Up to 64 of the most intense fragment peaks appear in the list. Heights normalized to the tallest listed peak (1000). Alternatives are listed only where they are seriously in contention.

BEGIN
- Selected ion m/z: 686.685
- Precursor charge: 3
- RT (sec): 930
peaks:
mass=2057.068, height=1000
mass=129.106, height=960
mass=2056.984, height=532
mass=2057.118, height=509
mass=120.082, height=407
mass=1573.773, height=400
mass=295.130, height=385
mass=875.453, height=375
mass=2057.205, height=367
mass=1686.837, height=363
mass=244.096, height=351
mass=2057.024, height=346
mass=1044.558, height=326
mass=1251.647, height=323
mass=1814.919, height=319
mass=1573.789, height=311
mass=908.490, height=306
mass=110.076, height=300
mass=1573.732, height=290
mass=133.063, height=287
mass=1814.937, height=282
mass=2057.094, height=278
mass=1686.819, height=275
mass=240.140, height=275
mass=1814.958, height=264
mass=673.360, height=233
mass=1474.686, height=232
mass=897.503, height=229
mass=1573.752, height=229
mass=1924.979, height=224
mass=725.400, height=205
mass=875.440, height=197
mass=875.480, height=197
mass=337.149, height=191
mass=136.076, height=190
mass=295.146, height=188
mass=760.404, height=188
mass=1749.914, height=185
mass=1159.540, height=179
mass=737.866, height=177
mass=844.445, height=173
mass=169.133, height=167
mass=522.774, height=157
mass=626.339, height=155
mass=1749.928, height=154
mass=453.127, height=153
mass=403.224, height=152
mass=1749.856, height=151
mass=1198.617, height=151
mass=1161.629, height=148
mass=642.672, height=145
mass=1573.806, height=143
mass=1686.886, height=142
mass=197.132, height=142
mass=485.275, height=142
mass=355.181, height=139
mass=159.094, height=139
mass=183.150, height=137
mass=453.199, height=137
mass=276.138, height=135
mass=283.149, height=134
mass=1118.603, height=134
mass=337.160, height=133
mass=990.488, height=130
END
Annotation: F immonium (120.08); y12 (1573.77); y2 (295.13); y13 (1686.84); b2 (244.10); y8 (1044.56); y14 (1814.94); y11 (1474.69); y15-H2O (1924.98); Y immonium (136.08); y9 (1159.54); y11++ (737.87); y8++ (522.77); b4 (485.28); W immonium (159.09); y5++ (337.16)
Suggested sequence: DQKIVEWDSRKSKYFE
Confidence in the match: 99%
Mods: none
Formula: C93H140N24O29
Intensity explained: 25%
Cleavages seen: 8 of 15
Measured neutral mass: 2057.033 Da
Order not shown by the fragments: D1-Q2, E6-W7, S9-K11, S12-Y14, F15-E16

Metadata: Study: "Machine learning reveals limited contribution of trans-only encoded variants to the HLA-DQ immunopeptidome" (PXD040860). The sample was prepared from Homo sapiens. Sample details: run type: fraction series; strain: IHW09100; material: HLA-homozygous B lymphoblastoid cells; medium: RPMI with 15% fetal bovine serum and sodium pyruvate; extract: HLA-DQ-bound peptides (SPVL3 antibody affinity eluate); fraction: RP-HPLC fraction 20. Undigested sample; no protease applied. The mass spectrometer used for acquisition was TripleTOF 5600.